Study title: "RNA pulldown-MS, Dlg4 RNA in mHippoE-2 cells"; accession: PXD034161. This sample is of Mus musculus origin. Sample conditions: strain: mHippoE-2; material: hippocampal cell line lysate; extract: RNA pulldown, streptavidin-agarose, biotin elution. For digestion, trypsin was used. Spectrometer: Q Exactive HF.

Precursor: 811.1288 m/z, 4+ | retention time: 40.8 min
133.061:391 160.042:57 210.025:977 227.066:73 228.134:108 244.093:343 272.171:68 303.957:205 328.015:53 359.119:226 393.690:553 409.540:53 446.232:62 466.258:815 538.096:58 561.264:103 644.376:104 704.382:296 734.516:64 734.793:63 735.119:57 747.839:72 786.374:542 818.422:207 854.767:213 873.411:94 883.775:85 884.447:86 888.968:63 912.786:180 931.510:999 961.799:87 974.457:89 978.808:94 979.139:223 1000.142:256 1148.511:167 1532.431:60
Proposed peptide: DQDM[Oxidation]SSPTTM[Oxidation]KKPEKPLFSSTSPQDSSPR [0.90]
Formula: C134H217N37O52S2
Precursor mass error: -1.7 ppm
Intensity explained: 38%
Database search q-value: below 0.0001
Stretches of unproven order: D1-Q2, P7-F18, P23-Q24, P28-R29
Fragment ions: 272.17 -> y2, 446.23 -> y4, 561.26 -> y5, 786.37 -> y7, 393.69 -> y7(2+), 873.41 -> y8, 974.46 -> y9, 1148.51 -> y11, 854.77 -> y23(3+), 883.78 -> y24(3+), 912.79 -> y25(3+), 961.80 -> y26(3+), 1000.14 -> y27(3+), 244.09 -> b2, 359.12 -> b3, 227.07 -> b2-NH3